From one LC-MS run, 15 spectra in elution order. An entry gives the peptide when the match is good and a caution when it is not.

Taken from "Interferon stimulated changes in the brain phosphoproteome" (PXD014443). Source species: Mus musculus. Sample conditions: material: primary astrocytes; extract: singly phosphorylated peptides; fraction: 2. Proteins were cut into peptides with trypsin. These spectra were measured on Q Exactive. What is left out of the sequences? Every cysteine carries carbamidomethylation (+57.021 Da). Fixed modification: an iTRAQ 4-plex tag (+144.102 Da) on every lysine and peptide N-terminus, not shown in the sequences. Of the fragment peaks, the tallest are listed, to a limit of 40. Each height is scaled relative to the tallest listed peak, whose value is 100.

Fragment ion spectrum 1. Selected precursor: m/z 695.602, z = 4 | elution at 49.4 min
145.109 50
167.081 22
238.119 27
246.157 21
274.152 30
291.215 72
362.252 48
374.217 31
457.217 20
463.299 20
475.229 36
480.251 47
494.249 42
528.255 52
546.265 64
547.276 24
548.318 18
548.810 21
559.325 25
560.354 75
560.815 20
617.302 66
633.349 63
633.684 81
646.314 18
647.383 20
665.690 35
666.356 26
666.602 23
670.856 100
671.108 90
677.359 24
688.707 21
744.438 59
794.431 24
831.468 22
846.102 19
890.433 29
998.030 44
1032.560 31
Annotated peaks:
y1: 291.215
y3: 548.318
y4: 677.359
y7++: 559.325
y12++: 794.431
y15+++: 633.349
b1: 274.152
b3: 475.229
b4: 546.265
b5: 617.302
y17-H3PO4++: 1032.560
b3-H2O: 457.217
b4-H2O: 528.255
b10-H3PO4++: 547.276
a1: 246.157
precursor-H3PO4++++: 670.856
intact tag: 145.109
y15+++ iso1: 633.684
precursor-H3PO4++++ iso1: 671.108
Candidate sequences: {"ENSAAPS(+79.97)PGRPQSASPAKEEQK as its M+1 isotope": "probable"}
Mods: phosphorylation on S7; Backbone bonds with an ion: 10 of 21; Protein: Paralemmin-1 (Palm, Q9Z0P4)

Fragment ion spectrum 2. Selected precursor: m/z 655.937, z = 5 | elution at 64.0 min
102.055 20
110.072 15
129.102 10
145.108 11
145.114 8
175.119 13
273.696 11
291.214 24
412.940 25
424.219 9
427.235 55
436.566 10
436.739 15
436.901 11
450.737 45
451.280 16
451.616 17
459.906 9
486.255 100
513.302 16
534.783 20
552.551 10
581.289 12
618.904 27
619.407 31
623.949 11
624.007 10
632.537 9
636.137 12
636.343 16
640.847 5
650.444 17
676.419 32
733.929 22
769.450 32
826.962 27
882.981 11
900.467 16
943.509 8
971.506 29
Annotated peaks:
y1: 291.214
y3: 650.444
y7++: 618.904
y7+++: 412.940
y8++: 676.419
y8+++: 451.280
y9++: 733.929
y10++: 769.450
y10+++: 513.302
y11++: 826.962
b7: 900.467
b7++: 450.737
b8: 971.506
b8++: 486.255
b9++: 534.783
y2-NH3++: 273.696
y12-NH3++: 882.981
a8: 943.509
imm. E: 102.055
intact tag: 145.108
y8+++ iso1: 451.616
y7++ iso1: 619.407
Candidate sequences: {"TARPNSEAPLS(+79.97)GSEDADDSNKLSKK as its M+2 isotope": "possible", "TARPNSEAPLSGS(+79.97)EDADDSNKLSKK as its M+2 isotope": "unlikely"}
The doubt is over which residue is modified.
Protein: Eukaryotic translation initiation factor 5B (Eif5b, Q05D44)

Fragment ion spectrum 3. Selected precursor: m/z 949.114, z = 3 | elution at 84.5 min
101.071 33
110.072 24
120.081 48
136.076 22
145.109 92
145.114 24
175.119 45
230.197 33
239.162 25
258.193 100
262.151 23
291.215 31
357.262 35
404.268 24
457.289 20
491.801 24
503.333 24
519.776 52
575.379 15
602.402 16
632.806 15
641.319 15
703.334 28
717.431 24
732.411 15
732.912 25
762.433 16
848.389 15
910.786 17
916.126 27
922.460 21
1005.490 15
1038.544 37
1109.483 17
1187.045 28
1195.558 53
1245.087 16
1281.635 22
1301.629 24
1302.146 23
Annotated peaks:
y1: 175.119
y2: 262.151
y5: 762.433
y7: 1038.544
y7++: 519.776
y9: 1281.635
y9++: 641.319
b1: 258.193
b2: 357.262
y9-NH3++: 632.806
y19-H3PO4++: 1195.558
y20-H3PO4++: 1245.087
b10-H2O: 1301.629
a1: 230.197
precursor-H3PO4+++: 916.126
imm. Q: 101.071
imm. F: 120.081
intact tag: 145.109
Candidate sequences: {"LVPVERNS(+79.97)EAEDQDFEKNNSR as its M+1 isotope": "likely", "LVPVERN(+0.98)S(+79.97)EAEDQDFEKNNSR": "unlikely"}
Deamidation and a 13C precursor both add about 1 Da.
Protein: Elongin-A (Eloa, Q8CB77)

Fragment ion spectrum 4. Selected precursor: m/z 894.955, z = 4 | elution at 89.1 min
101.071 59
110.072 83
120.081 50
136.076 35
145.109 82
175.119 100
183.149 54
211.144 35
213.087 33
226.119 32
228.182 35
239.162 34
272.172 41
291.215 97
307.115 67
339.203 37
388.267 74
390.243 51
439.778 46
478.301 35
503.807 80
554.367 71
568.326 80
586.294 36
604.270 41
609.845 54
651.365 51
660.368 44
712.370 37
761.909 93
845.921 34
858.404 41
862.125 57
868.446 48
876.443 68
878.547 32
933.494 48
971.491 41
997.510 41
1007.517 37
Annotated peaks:
y1: 175.119
b2: 554.367
b5++: 390.243
b6: 878.547
b6++: 439.778
b7++: 503.807
b8++: 568.326
y14-H3PO4++: 712.370
y15-H3PO4++: 761.909
y18-H3PO4++: 876.443
y20-H3PO4++: 997.510
b9-H2O++: 609.845
b10-H2O++: 660.368
internal LP-CO: 183.149
internal LP: 211.144
internal PGA: 226.119
imm. Q: 101.071
imm. H: 110.072
imm. F: 120.081
intact tag: 145.109
Candidate sequences: {"HKPGAVQETTFELGGDVHSGTALPAS(+79.97)RSTTR as its M+1 isotope": "unlikely", "HKPGAVQETTFELGGDVHSGTALPASRS(+79.97)TTR as its M+1 isotope": "unlikely", "HKPGAVQETTFELGGDVHS(+79.97)GTALPASRSTTR as its M+1 isotope": "unlikely", "HKPGAVQETTFELGGDVHSGTALPASRSTT(+79.97)R as its M+1 isotope": "unlikely"}
The doubt is over which residue is modified.

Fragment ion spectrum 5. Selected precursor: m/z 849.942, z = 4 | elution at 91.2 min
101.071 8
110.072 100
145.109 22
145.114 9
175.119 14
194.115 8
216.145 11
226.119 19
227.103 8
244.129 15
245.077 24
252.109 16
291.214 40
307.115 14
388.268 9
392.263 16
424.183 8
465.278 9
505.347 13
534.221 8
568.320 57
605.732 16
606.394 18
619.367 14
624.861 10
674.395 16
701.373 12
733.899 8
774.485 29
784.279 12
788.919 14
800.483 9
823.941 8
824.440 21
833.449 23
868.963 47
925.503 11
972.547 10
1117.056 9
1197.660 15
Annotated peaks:
y1: 291.214
y2: 392.263
y3: 505.347
y4: 606.394
y6: 774.485
b3: 619.367
b6++: 568.320
b7++: 624.861
b8++: 674.395
b11++: 833.449
b12++: 868.963
b13++: 925.503
y8-H3PO4: 972.547
y10-H3PO4: 1197.660
b10-H2O++: 788.919
b11-H2O++: 824.440
internal PQ: 226.119
internal ED: 245.077
internal HN: 252.109
imm. Q: 101.071
imm. H: 110.072
intact tag: 145.109
Candidate sequences: {"SKDKEDLVCSAALHNPQES(+79.97)PATLTK as its M+1 isotope": "probable", "SKDKEDLVCSAALHN(+0.98)PQES(+79.97)PATLTK": "unlikely"}
Deamidation and a 13C precursor both add about 1 Da.
Mods: phosphorylation on S19; Backbone bonds with an ion: 12 of 24; Protein: Reticulon-4 (Rtn4, Q99P72)

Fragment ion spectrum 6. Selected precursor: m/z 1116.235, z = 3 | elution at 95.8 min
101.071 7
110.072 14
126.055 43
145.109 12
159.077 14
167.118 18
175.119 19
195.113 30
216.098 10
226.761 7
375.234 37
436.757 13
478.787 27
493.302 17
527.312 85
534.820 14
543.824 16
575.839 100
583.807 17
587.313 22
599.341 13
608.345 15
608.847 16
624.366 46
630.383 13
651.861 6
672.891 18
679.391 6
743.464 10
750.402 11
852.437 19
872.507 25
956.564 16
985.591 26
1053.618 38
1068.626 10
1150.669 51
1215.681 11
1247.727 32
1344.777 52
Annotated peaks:
y1: 175.119
y3: 375.234
y5: 587.313
y7: 956.564
y7++: 478.787
y8: 1053.618
y8++: 527.312
y9: 1150.669
y9++: 575.839
y10: 1247.727
y10++: 624.366
y11: 1344.777
y11++: 672.891
b4-H3PO4: 630.383
b5-H3PO4: 743.464
b6-H3PO4: 872.507
b6-H3PO4++: 436.757
b7-H3PO4: 985.591
b7-H3PO4++: 493.302
b8-H3PO4++: 543.824
b8-H2O++: 583.807
b9-H3PO4: 1215.681
b9-H3PO4++: 608.345
b10-H3PO4++: 651.861
b14-H3PO4++: 852.437
internal SA: 159.077
internal PP-CO: 167.118
internal PP: 195.113
internal SQ: 216.098
internal PPKPD: 679.391
imm. Q: 101.071
intact tag: 145.109
b9-H3PO4++ iso1: 608.847
Candidate sequences: {"S(+79.97)KGSLEITESQSADAEPPPPPKPDLSR as its M+1 isotope": "likely", "SKGS(+79.97)LEITESQSADAEPPPPPKPDLSR as its M+1 isotope": "unlikely"}
The doubt is over which residue is modified.
Protein: Palmitoyltransferase ZDHHC5 (Zdhhc5, Q8VDZ4)

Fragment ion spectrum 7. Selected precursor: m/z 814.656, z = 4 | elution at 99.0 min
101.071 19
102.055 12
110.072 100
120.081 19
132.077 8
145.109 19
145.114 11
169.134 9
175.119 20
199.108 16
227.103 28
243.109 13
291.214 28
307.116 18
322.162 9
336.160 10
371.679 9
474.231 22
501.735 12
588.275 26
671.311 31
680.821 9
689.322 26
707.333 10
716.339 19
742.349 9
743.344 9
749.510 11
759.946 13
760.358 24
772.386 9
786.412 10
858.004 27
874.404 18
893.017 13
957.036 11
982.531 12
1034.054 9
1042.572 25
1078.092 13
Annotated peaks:
y1: 291.214
y4: 749.510
y10++: 759.946
y12++: 858.004
b3: 474.231
b4: 588.275
b5: 689.322
b6: 760.358
b7: 874.404
y14-H3PO4++: 957.036
y16-H3PO4++: 1042.572
y17-H3PO4++: 1078.092
b5-H2O: 671.311
b6-H2O: 742.349
internal NQ: 243.109
imm. Q: 101.071
imm. E: 102.055
intact tag: 145.109
Candidate sequences: {"EAENTANQAGNES(+79.97)PVQELRQDVSKK as its M+1 isotope": "probable", "EAENTANQAGN(+0.98)ES(+79.97)PVQELRQDVSKK": "unlikely"}
Deamidation and a 13C precursor both add about 1 Da.
Mods: phosphorylation on S13; Backbone bonds with an ion: 9 of 24; Protein: WD repeat-containing protein 44 (Wdr44, Q6NVE8)

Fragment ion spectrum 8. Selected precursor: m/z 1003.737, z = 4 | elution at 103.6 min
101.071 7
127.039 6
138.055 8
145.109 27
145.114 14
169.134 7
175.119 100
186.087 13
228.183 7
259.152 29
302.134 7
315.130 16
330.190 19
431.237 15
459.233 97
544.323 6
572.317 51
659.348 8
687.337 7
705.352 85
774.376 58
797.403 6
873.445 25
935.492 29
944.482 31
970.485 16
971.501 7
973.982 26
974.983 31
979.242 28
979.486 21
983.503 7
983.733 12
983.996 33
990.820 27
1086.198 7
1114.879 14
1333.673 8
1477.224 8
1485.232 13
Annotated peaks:
y1: 175.119
y7: 705.352
y12: 1333.673
y18++: 973.982
b1: 259.152
b2: 330.190
b3: 459.233
b4: 572.317
b5: 659.348
b6: 774.376
b7: 873.445
b8: 944.482
y7-H2O: 687.337
y27-H3PO4++: 1485.232
b17-H3PO4++: 983.996
a3: 431.237
a4: 544.323
internal SDV: 302.134
imm. Q: 101.071
intact tag: 145.109
Candidate sequences: {"NAEISDVAPVEETRELS(+79.97)PEQSTAGKPSDGSSALDR as its M+1 isotope": "likely", "NAEISDVAPVEET(+79.97)RELSPEQSTAGKPSDGSSALDR as its M+1 isotope": "unlikely"}
The doubt is over which residue is modified.
Protein: Guanine nucleotide-binding protein-like 3 (Gnl3, Q8CI11)

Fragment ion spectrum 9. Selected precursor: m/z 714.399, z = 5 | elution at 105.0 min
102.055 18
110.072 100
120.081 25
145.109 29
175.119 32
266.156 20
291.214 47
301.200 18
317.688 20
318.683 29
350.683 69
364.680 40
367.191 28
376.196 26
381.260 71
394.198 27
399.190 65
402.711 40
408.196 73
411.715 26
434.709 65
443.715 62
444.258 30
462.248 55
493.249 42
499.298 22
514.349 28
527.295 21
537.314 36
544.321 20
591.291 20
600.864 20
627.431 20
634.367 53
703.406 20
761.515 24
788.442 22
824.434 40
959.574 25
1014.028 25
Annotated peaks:
y1: 291.214
y4: 761.515
y4++: 381.260
b3: 444.258
b4: 591.291
b5++: 364.680
b6++: 408.196
b7++: 443.715
b8++: 493.249
y6-H3PO4: 959.574
y7-H3PO4++: 544.321
y8-H3PO4++: 600.864
b4-CH4SO: 527.295
b6-H2O++: 399.190
b7-H2O++: 434.709
internal AAVK: 514.349
imm. E: 102.055
imm. H: 110.072
intact tag: 145.109
Candidate sequences: {"AVEM(+15.99)HSAVIAAVKPLSSSSVLQES(+79.97)PTKK as its M+1 isotope": "probable"}
Mods: oxidation on M4 and phosphorylation on S24; Backbone bonds with an ion: 8 of 27; Protein: Zinc finger CCCH domain-containing protein 11A (Zc3h11a, Q6NZF1)

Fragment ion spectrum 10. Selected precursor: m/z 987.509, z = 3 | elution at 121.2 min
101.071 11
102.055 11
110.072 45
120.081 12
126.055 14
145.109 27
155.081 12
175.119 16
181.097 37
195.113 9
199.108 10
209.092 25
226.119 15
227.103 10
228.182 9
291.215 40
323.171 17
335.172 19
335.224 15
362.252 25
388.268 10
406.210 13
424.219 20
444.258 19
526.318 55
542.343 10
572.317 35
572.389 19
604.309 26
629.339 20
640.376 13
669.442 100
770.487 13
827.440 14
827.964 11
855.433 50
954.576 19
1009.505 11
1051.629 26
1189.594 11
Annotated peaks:
y1: 291.215
y2: 362.252
y4: 572.389
y5: 669.442
y5++: 335.224
y6: 770.487
y8: 954.576
y9: 1051.629
y9++: 526.318
b3: 444.258
b4: 572.317
b5: 629.339
b7: 855.433
b9: 1009.505
y15-H3PO4++: 827.964
b11-H2O: 1189.594
a7: 827.440
internal GP: 155.081
internal PT-H2O: 181.097
internal PP: 195.113
internal PT: 199.108
internal PE-H2O: 209.092
internal PQ: 226.119
internal PE: 227.103
internal PPQ: 323.171
internal TPPQ: 424.219
imm. Q: 101.071
imm. E: 102.055
intact tag: 145.109
Candidate sequences: {"LGEQGPEPGPTPPQT(+79.97)PTPPSTPPLAK as its M+1 isotope": "possible", "LGEQGPEPGPTPPQTPT(+79.97)PPSTPPLAK as its M+1 isotope": "possible"}
The doubt is over which residue is modified.
Protein: Rho GTPase-activating protein 17 (Arhgap17, Q3UIA2)

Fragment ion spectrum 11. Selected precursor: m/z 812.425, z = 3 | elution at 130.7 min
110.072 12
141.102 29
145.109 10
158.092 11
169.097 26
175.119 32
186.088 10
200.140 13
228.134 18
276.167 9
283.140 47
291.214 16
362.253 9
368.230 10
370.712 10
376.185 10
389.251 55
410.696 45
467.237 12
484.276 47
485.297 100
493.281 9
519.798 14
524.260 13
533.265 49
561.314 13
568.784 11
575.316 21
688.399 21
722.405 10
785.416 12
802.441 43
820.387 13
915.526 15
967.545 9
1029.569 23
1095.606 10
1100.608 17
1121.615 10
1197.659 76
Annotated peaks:
y1: 175.119
y2: 276.167
y3: 389.251
y5: 575.316
y6: 688.399
y7: 802.441
y8: 915.526
y9: 1029.569
y10: 1100.608
y11: 1197.659
b5++: 376.185
b8++: 533.265
b9++: 568.784
y1-NH3: 158.092
y7-NH3: 785.416
b3-H3PO4: 485.297
b6-H2O: 820.387
b6-H3PO4++: 370.712
b6-H2O++: 410.696
b7-H2O++: 467.237
b8-H3PO4: 967.545
b8-H3PO4++: 484.276
b8-H2O++: 524.260
b9-H3PO4++: 519.798
internal PA-CO: 141.102
internal PA: 169.097
internal NA: 186.088
internal IN-CO: 200.140
internal IN: 228.134
internal PAN: 283.140
intact tag: 145.109
Candidate sequences: {"TRT(+79.97)PASINATPANINLADLTR as its M+1 isotope": "likely", "T(+79.97)RTPASINATPANINLADLTR as its M+1 isotope": "unlikely"}
The doubt is over which residue is modified.

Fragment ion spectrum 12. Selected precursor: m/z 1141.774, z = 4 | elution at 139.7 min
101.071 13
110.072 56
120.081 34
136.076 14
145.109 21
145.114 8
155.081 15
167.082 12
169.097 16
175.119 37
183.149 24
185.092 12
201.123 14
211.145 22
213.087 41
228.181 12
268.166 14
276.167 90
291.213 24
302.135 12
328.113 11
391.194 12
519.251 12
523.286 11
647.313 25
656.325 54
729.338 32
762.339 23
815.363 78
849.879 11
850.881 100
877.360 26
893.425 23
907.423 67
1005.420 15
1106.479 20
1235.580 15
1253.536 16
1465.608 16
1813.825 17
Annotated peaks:
y1: 175.119
y2: 276.167
y3: 391.194
y4: 519.251
y5: 647.313
y6: 762.339
y7: 877.360
y8: 1005.420
y9: 1106.479
y10: 1253.536
y12: 1465.608
b11++: 729.338
b13++: 815.363
b14++: 850.881
b15: 1813.825
b15++: 907.423
internal PG: 155.081
internal AP: 169.097
internal LP-CO: 183.149
internal DP-CO: 185.092
internal LP: 211.145
internal DP: 213.087
internal PLG: 268.166
internal SVD: 302.135
internal DDP: 328.113
imm. Q: 101.071
imm. H: 110.072
imm. F: 120.081
imm. Y: 136.076
intact tag: 145.109
Candidate sequences: {"MHQYRAPGEQDGDALPLGSSVDILATDDPDFTQDDQQDTR as its M+2 isotope": "probable"}
Mods: only the fixed ones; Backbone bonds with an ion: 15 of 39; Protein: DNA replication licensing factor MCM3 (Mcm3, P25206)

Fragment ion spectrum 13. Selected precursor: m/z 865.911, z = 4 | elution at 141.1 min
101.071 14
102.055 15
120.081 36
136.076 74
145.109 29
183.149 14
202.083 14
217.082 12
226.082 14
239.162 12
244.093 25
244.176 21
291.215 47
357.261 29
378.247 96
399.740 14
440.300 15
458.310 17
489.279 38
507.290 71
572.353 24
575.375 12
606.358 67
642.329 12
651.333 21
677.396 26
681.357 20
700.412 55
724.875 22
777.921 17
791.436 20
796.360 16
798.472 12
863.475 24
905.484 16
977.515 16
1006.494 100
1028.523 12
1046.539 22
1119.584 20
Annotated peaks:
y1: 291.215
y2: 378.247
y3: 507.290
y4: 606.358
y5: 677.396
y6: 791.436
y7: 905.484
b1: 244.176
b2: 357.261
b3: 458.310
b4: 572.353
b5: 700.412
b6: 863.475
b7: 977.515
y3-H2O: 489.279
b3-H2O: 440.300
b8-H3PO4: 1046.539
internal SN: 202.083
internal SE: 217.082
internal EN-H2O: 226.082
internal EN: 244.093
imm. Q: 101.071
imm. E: 102.055
imm. F: 120.081
imm. Y: 136.076
intact tag: 145.109
Candidate sequences: {"VITNQYNS(+79.97)PTGLYSSENISNFNNAVESK as its M+2 isotope": "probable"}
Mods: phosphorylation on S8; Backbone bonds with an ion: 14 of 27; Protein: PDZ and LIM domain protein 1 (Pdlim1, O70400)

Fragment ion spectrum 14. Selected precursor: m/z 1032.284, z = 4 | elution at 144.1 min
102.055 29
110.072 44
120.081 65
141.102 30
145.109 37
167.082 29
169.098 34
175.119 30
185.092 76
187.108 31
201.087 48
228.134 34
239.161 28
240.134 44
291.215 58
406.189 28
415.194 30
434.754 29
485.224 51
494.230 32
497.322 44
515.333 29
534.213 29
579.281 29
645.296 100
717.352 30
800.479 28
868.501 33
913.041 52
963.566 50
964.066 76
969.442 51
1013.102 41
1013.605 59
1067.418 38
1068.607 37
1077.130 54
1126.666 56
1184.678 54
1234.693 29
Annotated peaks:
y1: 291.215
y14++: 913.041
y15++: 963.566
y16++: 1013.102
y17++: 1077.130
y18++: 1126.666
y20++: 1234.693
y5-NH3: 800.479
y8-NH3: 1184.678
y17-NH3++: 1068.607
b6-H3PO4: 645.296
b10-H2O: 1067.418
imm. E: 102.055
intact tag: 145.109
y15++ iso1: 964.066
y16++ iso1: 1013.605
Candidate sequences: {"GSASES(+79.97)PSASVAEATTTDVQVTPTALLQLDREQIRK as its M+1 isotope": "unlikely", "GSAS(+79.97)ESPSASVAEATTTDVQVTPTALLQLDREQIRK as its M+1 isotope": "unlikely", "GS(+79.97)ASESPSASVAEATTTDVQVTPTALLQLDREQIRK as its M+1 isotope": "unlikely"}
The doubt is over which residue is modified.

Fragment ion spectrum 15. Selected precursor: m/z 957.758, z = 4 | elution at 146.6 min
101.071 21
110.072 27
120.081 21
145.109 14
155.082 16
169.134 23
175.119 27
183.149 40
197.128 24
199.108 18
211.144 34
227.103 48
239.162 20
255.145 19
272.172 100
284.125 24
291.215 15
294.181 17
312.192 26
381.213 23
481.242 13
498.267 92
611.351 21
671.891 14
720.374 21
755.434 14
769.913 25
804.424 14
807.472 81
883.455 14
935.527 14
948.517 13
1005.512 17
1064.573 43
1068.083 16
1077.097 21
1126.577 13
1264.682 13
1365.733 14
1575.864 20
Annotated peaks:
y1: 175.119
y2: 272.172
y4: 498.267
y5: 611.351
y7: 807.472
y8: 935.527
y9: 1064.573
y11: 1264.682
y12: 1365.733
y14: 1575.864
b10++: 720.374
b11++: 769.913
b16++: 1005.512
y2-NH3: 255.145
y4-NH3: 481.242
b12-H2O++: 804.424
b14-H2O++: 883.455
b18-H3PO4++: 1077.097
internal GP: 155.082
internal PV-CO: 169.134
internal PL-CO: 183.149
internal PV: 197.128
internal PE-CO: 199.108
internal PL: 211.144
internal PE: 227.103
internal GPE: 284.125
internal PLT-H2O: 294.181
internal PLT: 312.192
imm. Q: 101.071
intact tag: 145.109
Candidate sequences: {"KSSVRT(+79.97)PESVVSTGPELQPLTSIEQPVIPEPR as its M+2 isotope": "unlikely", "KSSVRTPES(+79.97)VVSTGPELQPLTSIEQPVIPEPR as its M+2 isotope": "unlikely", "KS(+79.97)SVRTPESVVSTGPELQPLTSIEQPVIPEPR as its M+2 isotope": "unlikely", "KSS(+79.97)VRTPESVVSTGPELQPLTSIEQPVIPEPR as its M+2 isotope": "unlikely"}
The doubt is over which residue is modified.
Protein: Mediator of DNA damage checkpoint protein 1 (Mdc1, Q5PSV9)